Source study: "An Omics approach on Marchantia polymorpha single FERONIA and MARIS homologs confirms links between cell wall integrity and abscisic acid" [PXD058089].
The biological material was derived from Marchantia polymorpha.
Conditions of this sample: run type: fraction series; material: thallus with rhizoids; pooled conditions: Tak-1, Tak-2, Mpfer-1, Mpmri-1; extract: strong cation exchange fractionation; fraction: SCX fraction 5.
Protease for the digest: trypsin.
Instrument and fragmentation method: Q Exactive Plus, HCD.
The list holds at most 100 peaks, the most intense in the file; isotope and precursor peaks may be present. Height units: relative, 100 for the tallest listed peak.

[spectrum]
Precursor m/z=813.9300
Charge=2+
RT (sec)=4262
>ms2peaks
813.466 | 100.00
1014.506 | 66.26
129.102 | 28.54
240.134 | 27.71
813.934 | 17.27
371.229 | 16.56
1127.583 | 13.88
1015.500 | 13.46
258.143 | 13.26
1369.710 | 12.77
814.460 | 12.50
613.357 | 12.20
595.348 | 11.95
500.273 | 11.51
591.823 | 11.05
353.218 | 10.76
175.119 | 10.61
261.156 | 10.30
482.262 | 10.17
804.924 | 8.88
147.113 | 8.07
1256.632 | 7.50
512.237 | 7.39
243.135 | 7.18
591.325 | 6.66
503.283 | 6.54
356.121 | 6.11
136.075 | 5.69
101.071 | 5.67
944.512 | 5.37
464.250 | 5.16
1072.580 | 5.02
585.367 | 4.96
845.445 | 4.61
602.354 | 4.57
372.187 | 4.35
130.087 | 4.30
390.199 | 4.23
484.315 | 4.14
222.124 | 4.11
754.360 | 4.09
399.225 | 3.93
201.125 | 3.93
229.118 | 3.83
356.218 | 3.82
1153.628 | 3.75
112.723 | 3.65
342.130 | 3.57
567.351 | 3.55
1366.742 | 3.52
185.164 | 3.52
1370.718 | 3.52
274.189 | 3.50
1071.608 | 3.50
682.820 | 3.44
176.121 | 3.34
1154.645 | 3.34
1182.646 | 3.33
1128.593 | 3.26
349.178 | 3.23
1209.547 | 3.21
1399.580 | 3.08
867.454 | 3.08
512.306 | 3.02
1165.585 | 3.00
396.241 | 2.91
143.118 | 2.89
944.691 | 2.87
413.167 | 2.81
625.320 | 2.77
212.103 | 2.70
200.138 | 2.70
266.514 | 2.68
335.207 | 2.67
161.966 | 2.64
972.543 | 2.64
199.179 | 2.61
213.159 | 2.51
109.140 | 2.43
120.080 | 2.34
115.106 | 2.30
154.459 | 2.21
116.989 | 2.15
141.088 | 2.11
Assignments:
m/z 147.113: y1
m/z 261.156: y2
m/z 390.199: y3
m/z 503.283: y4
m/z 602.354: y5
m/z 1014.506: y9
m/z 1127.583: y10
m/z 1256.632: y11
m/z 1369.710: y12
m/z 258.143: b2
m/z 371.229: b3
m/z 500.273: b4
m/z 613.357: b5
m/z 129.102: y1-H2O
m/z 130.087: y1-NH3
m/z 372.187: y3-H2O
m/z 240.134: b2-H2O
m/z 353.218: b3-H2O
m/z 482.262: b4-H2O
m/z 595.348: b5-H2O
m/z 804.924: parent-H2O^2+
m/z 813.934: parent^2+
m/z 185.164: internal-VI-CO
m/z 213.159: internal-VI
m/z 243.135: internal-LE
m/z 342.130: internal-PDE
m/z 356.218: internal-LEI
m/z 413.167: internal-PDEA
m/z 484.315: internal-KLEI
m/z 512.237: internal-PDEAV
m/z 625.320: internal-PDEAVI
m/z 1128.593: y10 isotope
m/z 1370.718: y12 isotope
Best match: EKLEIPDEAVIENK
Assignment confidence: confident, 99%
PTMs: none | Formula: C71H119N17O26 | Precursor error: -3.5 ppm | Matched intensity: 53% | Protein match: UTP--glucose-1-phosphate uridylyltransferase (AXG93_267s1180, A0A176VMI2) | Neutral mass: 1625.845 Da | Order not fixed by the main ion series: E1-K2, P6-A9